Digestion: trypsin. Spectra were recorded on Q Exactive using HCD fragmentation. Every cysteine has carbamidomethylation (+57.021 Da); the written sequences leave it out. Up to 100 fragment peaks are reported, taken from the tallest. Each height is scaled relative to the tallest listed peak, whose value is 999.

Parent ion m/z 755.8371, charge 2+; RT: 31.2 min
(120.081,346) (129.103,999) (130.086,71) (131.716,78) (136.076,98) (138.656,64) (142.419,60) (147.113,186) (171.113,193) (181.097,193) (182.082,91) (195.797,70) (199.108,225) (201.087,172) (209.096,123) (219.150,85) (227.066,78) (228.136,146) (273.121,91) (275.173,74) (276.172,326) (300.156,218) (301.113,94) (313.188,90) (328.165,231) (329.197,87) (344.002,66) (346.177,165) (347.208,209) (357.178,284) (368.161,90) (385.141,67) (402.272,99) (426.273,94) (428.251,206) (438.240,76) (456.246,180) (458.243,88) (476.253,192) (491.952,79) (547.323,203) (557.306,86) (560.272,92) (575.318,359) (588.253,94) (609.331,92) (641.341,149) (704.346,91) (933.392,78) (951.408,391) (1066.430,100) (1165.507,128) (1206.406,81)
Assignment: PTFVDPSKCDGCK (0.90)
Modified residues: only the fixed ones
Chemical formula: C63H99N17O22S2
Calculated monoisotopic mass: 1509.6592 Da
Explained intensity: 42%
Backbone bonds with an ion: 5 of 12
Order taken from the database: P1-T2, P6-C12
Fragment annotation: Imm-F 120.081, y1-H2O 129.103, y1-NH3 130.086, y1 147.113, a2 171.113, b2-H2O 181.097, b2 199.108, internal PSK 313.188, b3-H2O 328.165, b3 346.177, b5 560.272, y8-H2O 933.392, y8 951.408, y9 1066.430, y10 1165.507